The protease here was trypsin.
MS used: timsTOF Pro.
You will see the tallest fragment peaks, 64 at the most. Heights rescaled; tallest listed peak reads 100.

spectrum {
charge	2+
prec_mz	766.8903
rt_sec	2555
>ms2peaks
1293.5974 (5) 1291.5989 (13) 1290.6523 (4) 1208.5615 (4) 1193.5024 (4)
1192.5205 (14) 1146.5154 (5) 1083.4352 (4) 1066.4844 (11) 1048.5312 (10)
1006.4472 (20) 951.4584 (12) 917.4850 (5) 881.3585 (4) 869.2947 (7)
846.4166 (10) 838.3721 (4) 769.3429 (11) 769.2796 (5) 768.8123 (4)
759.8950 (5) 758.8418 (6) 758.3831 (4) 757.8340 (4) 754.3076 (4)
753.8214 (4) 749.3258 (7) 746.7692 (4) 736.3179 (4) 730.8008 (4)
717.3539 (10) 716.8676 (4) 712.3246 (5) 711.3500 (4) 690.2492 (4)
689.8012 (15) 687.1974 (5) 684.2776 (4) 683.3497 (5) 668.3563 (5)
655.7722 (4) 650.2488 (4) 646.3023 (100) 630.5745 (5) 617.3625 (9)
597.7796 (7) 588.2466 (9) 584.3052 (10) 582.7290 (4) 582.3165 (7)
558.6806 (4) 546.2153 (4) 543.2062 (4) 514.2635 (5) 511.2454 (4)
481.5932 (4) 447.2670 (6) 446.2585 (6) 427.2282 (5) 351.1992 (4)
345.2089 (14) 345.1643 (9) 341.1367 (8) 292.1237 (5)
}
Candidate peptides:
  LKPQDLEMQFQR, 80%
Observed mass: 1531.766 Da
Ion assignments:
y6 838.3721
y7 951.4584
y8 1066.4844
y9^2 597.7796
y10 1291.5989
y10^2 646.3023
b5 582.3165
precursor-NH3^2 758.3831